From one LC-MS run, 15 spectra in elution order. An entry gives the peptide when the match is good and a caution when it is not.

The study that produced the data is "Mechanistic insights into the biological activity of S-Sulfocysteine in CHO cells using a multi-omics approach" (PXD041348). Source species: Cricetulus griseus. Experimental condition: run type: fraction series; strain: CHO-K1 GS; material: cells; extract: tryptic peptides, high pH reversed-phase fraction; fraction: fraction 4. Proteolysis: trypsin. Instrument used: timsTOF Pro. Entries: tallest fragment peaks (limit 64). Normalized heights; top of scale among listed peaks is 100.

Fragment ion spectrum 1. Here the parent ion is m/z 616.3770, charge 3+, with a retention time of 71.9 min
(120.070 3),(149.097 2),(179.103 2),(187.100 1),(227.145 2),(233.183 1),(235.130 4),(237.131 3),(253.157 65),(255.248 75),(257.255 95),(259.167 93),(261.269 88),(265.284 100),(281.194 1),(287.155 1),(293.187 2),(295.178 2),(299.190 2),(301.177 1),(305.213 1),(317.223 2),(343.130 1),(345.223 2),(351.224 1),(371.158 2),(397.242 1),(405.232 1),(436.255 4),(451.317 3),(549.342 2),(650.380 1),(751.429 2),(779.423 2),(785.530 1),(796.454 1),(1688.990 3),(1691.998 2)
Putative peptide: (+304.21)-MLTEQGK(+304.21)K(+304.21)
Reliability: 0.90
Modified residues: a TMTpro tag on the N-terminus, a TMTpro tag on K7 and a TMTpro tag on K8
Peak assignments:
- y(1)+, 451.317
- b(1)+, 436.255
- b(2)+, 549.342
- b(3)+, 650.380
- b(4)+, 779.423
- a(4)+, 751.429
- intact tag, 305.213

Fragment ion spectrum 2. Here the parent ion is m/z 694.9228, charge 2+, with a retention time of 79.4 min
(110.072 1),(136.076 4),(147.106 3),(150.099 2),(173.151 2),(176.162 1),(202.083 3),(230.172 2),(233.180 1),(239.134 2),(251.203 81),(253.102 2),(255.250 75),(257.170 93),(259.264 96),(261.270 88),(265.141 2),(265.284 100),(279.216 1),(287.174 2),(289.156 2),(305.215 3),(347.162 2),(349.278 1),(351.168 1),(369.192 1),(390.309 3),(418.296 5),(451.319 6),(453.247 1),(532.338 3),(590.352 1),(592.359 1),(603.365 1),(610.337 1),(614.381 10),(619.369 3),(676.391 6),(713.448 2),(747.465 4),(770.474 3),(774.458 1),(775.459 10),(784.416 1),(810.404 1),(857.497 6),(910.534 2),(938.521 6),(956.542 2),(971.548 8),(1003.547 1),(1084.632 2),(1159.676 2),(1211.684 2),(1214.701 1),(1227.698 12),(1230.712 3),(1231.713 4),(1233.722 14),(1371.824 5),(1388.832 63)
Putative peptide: (+304.21)-LNSGVYK(+304.21)
Reliability: 0.90
Modified residues: a TMTpro tag on the N-terminus and a TMTpro tag on K7
Peak assignments:
- y(1)+, 451.319
- y(2)+, 614.381
- y(3)+, 713.448
- y(4)+, 770.474
- y(5)+, 857.497
- y(6)+, 971.548
- b(1)+, 418.296
- b(2)+, 532.338
- b(3)+, 619.369
- b(4)+, 676.391
- b(5)+, 775.459
- b(6)+, 938.521
- a(5)+, 747.465
- parent+, 1388.832
- Y immonium, 136.076
- intact tag, 305.215

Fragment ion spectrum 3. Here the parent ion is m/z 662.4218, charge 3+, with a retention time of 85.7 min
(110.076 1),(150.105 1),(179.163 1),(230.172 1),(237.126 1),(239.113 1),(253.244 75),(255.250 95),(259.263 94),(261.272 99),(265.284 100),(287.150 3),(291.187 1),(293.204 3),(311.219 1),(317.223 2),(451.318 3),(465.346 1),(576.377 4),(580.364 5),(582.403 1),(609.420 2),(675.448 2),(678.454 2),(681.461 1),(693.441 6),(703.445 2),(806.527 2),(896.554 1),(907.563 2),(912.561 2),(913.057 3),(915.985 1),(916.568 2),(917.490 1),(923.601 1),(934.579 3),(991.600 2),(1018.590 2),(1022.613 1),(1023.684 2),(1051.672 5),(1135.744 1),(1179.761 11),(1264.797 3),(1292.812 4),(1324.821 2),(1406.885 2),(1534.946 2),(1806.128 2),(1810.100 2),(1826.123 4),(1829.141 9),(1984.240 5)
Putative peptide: (+304.21)-K(+304.21)VSQQILEK(+304.21)
Reliability: 0.90
Modified residues: a TMTpro tag on the N-terminus, a TMTpro tag on K1 and a TMTpro tag on K9
Peak assignments:
- y(1)+, 451.318
- y(2)+, 580.364
- y(3)+, 693.441
- y(4)+, 806.527
- y(5)+, 934.579
- b(3)+, 923.601
- b(4)+, 1051.672
- b(6)+, 1292.812
- b(7)++, 703.445
- b(8)+, 1534.946
- y(3)-H2O+, 675.448
- y(5)-H2O+, 916.568

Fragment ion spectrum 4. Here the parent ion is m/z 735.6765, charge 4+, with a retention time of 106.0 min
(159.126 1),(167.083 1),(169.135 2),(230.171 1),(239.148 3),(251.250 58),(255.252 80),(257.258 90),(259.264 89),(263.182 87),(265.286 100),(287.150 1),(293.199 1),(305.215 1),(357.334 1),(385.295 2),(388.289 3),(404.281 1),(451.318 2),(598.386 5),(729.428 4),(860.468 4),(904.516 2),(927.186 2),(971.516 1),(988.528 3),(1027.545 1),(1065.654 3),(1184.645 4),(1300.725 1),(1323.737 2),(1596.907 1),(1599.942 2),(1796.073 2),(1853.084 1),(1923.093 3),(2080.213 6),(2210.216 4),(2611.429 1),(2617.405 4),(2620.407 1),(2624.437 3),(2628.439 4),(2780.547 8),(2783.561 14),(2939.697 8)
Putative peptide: (+304.21)-VNK(+304.21)DEEK(+304.21)PVQMMFK(+304.21)
Reliability: 0.90
Modified residues: a TMTpro tag on the N-terminus, a TMTpro tag on K3, a TMTpro tag on K7 and a TMTpro tag on K14
Peak assignments:
- y(1)+, 451.318
- y(2)+, 598.386
- y(3)+, 729.428
- y(4)+, 860.468
- y(5)+, 988.528
- y(7)+, 1184.645
- b(1)+, 404.281
- b(4)+, 1065.654
- b(6)+, 1323.737
- b(8)+, 1853.084
- b(10)+, 2080.213
- intact tag, 305.215

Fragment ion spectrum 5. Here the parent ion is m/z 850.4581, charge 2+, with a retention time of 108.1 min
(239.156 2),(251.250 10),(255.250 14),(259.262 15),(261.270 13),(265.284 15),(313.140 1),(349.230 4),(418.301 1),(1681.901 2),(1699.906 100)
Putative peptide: (+304.21)-LMFSSVNSNLQR
Reliability: 0.60
Runners-up: other (0.40)
Peak assignments:
- b(1)+, 418.301
- parent+, 1699.906

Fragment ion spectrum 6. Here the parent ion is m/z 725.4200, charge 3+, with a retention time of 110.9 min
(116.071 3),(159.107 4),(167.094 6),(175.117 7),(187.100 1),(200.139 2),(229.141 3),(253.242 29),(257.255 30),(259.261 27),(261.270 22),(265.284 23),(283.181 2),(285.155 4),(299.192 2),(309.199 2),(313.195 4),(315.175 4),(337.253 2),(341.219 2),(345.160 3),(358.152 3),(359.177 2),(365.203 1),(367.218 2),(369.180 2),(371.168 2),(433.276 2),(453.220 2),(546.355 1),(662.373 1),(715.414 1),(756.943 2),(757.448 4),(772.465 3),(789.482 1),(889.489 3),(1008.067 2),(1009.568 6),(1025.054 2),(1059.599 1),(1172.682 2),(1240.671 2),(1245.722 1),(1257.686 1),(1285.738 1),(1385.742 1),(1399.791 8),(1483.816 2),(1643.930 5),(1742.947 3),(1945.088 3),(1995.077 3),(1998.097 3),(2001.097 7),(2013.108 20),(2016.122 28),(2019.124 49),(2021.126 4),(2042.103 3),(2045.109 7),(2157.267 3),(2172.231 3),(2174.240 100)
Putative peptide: (+304.21)-QISRPSAAGINLMIGSVR
Reliability: 0.90
Modified residues: a TMTpro tag on the N-terminus
Peak assignments:
- y(1)+, 175.117
- y(6)+, 662.373
- y(8)+, 889.489
- y(10)+, 1059.599
- y(14)+, 1385.742
- b(1)+, 433.276
- b(2)+, 546.355
- b(4)+, 789.482
- b(9)+, 1172.682
- b(10)+, 1285.738
- b(11)+, 1399.791
- b(12)++, 756.943
- b(13)+, 1643.930
- y(7)-H2O+, 757.448
- b(4)-NH3+, 772.465
- parent+, 2174.240

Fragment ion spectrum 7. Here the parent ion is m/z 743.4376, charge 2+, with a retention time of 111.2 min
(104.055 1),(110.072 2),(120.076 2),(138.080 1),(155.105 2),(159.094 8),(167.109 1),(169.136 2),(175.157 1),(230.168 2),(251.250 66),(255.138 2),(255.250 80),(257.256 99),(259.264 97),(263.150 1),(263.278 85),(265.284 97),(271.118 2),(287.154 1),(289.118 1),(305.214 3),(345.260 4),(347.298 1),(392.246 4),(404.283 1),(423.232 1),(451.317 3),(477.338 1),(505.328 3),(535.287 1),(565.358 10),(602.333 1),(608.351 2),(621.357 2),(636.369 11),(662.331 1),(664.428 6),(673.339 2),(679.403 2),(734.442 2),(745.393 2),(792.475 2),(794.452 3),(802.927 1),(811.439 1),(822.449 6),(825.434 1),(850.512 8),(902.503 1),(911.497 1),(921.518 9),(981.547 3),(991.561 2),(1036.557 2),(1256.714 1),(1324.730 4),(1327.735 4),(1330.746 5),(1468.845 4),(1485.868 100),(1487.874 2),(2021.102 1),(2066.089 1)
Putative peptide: (+304.21)-SLMWVNK(+304.21)
Reliability: 0.90
Modified residues: a TMTpro tag on the N-terminus and a TMTpro tag on K7
Peak assignments:
- y(1)+, 451.317
- y(2)+, 565.358
- y(3)+, 664.428
- y(4)+, 850.512
- y(5)+, 981.547
- b(1)+, 392.246
- b(2)+, 505.328
- b(3)+, 636.369
- b(4)+, 822.449
- b(5)+, 921.518
- a(2)+, 477.338
- a(4)+, 794.452
- parent-H2O++, 734.442
- parent+, 1485.868
- M immonium, 104.055
- W immonium, 159.094
- intact tag, 305.214

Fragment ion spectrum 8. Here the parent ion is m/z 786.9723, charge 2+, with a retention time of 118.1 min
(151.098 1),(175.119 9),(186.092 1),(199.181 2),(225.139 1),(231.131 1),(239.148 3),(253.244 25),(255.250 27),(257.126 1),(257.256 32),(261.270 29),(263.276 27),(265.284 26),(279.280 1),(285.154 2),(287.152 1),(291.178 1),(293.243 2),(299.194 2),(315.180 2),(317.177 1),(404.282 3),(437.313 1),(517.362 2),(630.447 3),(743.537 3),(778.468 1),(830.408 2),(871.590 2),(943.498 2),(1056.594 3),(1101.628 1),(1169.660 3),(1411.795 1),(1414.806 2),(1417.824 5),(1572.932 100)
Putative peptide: (+304.21)-VLLLQQGLNDR
Reliability: 0.90
Modified residues: a TMTpro tag on the N-terminus
Peak assignments:
- y(1)+, 175.119
- y(7)+, 830.408
- y(8)+, 943.498
- y(9)+, 1056.594
- y(10)+, 1169.660
- b(1)+, 404.282
- b(2)+, 517.362
- b(3)+, 630.447
- b(4)+, 743.537
- b(5)+, 871.590
- parent-NH3++, 778.468
- parent+, 1572.932

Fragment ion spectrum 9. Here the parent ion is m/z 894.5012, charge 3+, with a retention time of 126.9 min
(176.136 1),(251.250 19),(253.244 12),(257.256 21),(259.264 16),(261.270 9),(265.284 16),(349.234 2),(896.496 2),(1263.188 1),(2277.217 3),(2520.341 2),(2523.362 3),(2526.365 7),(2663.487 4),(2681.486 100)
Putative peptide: (+304.21)-VALGNTWK(+304.21)ENLTELSGGQR
Reliability: 0.60
Runners-up: other (0.40)
Peak assignments:
- parent+, 2681.486

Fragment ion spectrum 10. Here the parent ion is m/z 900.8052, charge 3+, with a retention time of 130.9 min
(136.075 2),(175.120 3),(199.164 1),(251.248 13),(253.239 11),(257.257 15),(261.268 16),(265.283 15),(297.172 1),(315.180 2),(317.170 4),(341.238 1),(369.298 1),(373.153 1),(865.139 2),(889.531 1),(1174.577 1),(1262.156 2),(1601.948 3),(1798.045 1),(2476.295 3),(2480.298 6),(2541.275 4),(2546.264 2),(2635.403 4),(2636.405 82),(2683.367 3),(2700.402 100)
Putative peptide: (+304.21)-TGDVVIVLTGWRPGSGYTNTM(+15.99)R
Reliability: 0.60
Runners-up: other (0.40)
Peak assignments:
- y(1)+, 175.120
- b(6)+, 889.531
- b(12)+, 1601.948
- parent+, 2700.402
- Y immonium, 136.075

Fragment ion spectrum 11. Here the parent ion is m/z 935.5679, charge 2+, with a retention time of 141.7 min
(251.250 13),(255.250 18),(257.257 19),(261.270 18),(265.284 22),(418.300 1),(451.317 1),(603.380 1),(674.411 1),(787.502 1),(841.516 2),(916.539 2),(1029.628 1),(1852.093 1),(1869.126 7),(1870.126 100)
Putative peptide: (+304.21)-LGQALELGYGLK(+304.21)
Reliability: 0.90
Modified residues: a TMTpro tag on the N-terminus and a TMTpro tag on K12
Peak assignments:
- y(1)+, 451.317
- y(5)+, 841.516
- b(1)+, 418.300
- b(3)+, 603.380
- b(4)+, 674.411
- b(5)+, 787.502
- b(6)+, 916.539
- b(7)+, 1029.628
- parent+, 1870.126

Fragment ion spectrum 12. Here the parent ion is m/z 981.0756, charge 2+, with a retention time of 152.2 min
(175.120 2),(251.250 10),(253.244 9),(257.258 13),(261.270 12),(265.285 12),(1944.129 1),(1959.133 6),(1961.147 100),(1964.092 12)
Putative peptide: (+304.21)-GGLLTNAQLLFGPTVR
Reliability: 0.60
Runners-up: other (0.40)
Peak assignments:
- y(1)+, 175.120
- parent+, 1961.147

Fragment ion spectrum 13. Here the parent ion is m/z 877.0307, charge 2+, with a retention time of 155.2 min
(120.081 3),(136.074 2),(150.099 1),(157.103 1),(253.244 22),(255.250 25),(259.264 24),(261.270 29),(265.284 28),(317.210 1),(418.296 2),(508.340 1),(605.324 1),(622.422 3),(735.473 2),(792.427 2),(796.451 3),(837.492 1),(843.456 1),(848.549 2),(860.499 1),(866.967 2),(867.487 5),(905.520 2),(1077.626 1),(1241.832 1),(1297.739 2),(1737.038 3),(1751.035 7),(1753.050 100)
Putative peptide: (+304.21)-LMNEILNGIK(+304.21)
Reliability: 0.90
Modified residues: a TMTpro tag on the N-terminus and a TMTpro tag on K10
Peak assignments:
- y(4)+, 735.473
- y(5)+, 848.549
- b(1)+, 418.296
- b(4)+, 792.427
- b(5)+, 905.520
- parent+, 1753.050

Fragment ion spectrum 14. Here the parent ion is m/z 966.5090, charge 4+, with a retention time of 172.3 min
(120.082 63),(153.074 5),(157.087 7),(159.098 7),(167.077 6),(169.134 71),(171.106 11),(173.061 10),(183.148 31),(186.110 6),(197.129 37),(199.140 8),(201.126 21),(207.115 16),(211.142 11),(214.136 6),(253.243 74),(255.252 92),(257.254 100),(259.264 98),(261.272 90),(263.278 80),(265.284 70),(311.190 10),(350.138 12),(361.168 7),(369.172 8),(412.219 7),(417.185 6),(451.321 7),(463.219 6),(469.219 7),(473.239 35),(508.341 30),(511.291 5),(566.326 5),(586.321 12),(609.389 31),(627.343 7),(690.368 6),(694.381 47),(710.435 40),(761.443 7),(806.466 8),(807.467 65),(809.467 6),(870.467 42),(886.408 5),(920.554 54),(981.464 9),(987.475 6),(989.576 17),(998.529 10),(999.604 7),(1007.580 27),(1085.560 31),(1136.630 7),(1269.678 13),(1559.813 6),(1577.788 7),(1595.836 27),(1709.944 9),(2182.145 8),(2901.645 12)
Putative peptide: (+304.21)-FGGQLLSFDIGDQPVFEIPLSNVSQC(+57.02)TTGK(+304.21)
Reliability: 0.90
Modified residues: a TMTpro tag on the N-terminus, carbamidomethylation on C26 and a TMTpro tag on K30
Peak assignments:
- y(1)+, 451.321
- y(2)+, 508.341
- y(3)+, 609.389
- y(4)+, 710.435
- y(5)+, 870.467
- y(6)+, 998.529
- y(7)+, 1085.560
- y(12)+, 1595.836
- b(3)+, 566.326
- b(4)+, 694.381
- b(5)+, 807.467
- b(6)+, 920.554
- b(7)+, 1007.580
- b(9)+, 1269.678
- b(7)-H2O+, 989.576
- internal PLSN, 412.219
- internal LSFD, 463.219
- internal PVFE, 473.239
- internal PLSNV, 511.291
- internal PVFEI, 586.321
- F immonium, 120.082

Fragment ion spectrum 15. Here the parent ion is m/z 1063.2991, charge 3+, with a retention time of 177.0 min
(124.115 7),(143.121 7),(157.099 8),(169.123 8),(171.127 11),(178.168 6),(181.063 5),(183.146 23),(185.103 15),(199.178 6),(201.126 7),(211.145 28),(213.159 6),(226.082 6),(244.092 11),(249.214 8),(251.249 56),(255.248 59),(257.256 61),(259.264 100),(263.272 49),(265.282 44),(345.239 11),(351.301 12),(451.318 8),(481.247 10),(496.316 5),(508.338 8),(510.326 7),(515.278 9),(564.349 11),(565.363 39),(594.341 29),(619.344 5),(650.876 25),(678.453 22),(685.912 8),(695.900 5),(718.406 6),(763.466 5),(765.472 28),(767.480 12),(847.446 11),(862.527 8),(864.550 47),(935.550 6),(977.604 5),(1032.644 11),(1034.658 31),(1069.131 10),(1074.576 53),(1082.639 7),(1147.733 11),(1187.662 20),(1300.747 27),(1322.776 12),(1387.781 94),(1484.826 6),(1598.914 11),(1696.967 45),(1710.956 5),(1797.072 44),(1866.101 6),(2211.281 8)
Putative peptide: (+304.21)-DQAVENILLSPLVVASSLGLVSLGGK(+304.21)
Reliability: 0.99
Modified residues: a TMTpro tag on the N-terminus and a TMTpro tag on K26
Peak assignments:
- y(1)+, 451.318
- y(2)+, 508.338
- y(3)+, 565.363
- y(4)+, 678.453
- y(5)+, 765.472
- y(6)+, 864.550
- y(8)+, 1034.658
- y(9)+, 1147.733
- b(3)+, 619.344
- b(4)+, 718.406
- b(5)+, 847.446
- b(7)+, 1074.576
- b(8)+, 1187.662
- b(9)+, 1300.747
- b(10)+, 1387.781
- b(11)+, 1484.826
- b(13)+, 1696.967
- b(19)+, 2211.281